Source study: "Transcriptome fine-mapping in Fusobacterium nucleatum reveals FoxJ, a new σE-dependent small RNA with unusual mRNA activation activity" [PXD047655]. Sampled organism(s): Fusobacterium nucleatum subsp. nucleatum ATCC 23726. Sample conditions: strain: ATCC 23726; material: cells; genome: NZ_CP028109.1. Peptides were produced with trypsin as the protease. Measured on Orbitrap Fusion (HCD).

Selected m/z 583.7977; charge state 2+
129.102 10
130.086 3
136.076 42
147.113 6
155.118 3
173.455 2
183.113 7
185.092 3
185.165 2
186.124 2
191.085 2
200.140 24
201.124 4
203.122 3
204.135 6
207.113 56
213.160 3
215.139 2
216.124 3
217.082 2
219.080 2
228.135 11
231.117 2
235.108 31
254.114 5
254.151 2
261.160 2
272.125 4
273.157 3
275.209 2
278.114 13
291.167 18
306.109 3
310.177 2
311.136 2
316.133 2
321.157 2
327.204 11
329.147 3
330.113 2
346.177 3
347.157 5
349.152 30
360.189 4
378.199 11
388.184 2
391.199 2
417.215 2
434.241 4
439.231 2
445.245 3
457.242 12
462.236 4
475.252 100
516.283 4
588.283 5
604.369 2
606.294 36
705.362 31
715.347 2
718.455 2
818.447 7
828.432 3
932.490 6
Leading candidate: AYNIVMPSSGK
Estimated confidence: very strong, 99%
Modified residues: none | Calculated mass: 1165.5801 Da | Cleavages seen: 9 of 10 | Taxon: Fusobacterium nucleatum | Observed mass: 1165.581 Da | Order not fixed by the main ion series: A1-Y2
Ion assignments:
| m/z | ion |
|---|---|
| 147.113 | y_1 |
| 204.135 | y_2 |
| 291.167 | y_3 |
| 378.199 | y_4 |
| 475.252 | y_5 |
| 606.294 | y_6 |
| 705.362 | y_7 |
| 818.447 | y_8 |
| 932.490 | y_9 |
| 235.108 | b_2 |
| 349.152 | b_3 |
| 462.236 | b_4 |
| 129.102 | y_1-H2O |
| 130.086 | y_1-NH3 |
| 186.124 | y_2-H2O |
| 273.157 | y_3-H2O |
| 360.189 | y_4-H2O |
| 457.242 | y_5-H2O |
| 588.283 | y_6-H2O |
| 207.113 | a_2 |
| 321.157 | a_3 |
| 434.241 | a_4 |
| 185.092 | internal PS |
| 185.165 | internal IV-CO |
| 200.140 | internal NI-CO |
| 203.122 | internal VM-CO |
| 213.160 | internal IV |
| 228.135 | internal NI |
| 231.117 | internal VM |
| 254.114 | internal PSS-H2O |
| 272.125 | internal PSS |
| 278.114 | internal YN |
| 316.133 | internal MPS |
| 327.204 | internal NIV |
| 329.147 | internal PSSG |
| 391.199 | internal YNI |
| 136.076 | immonium Y |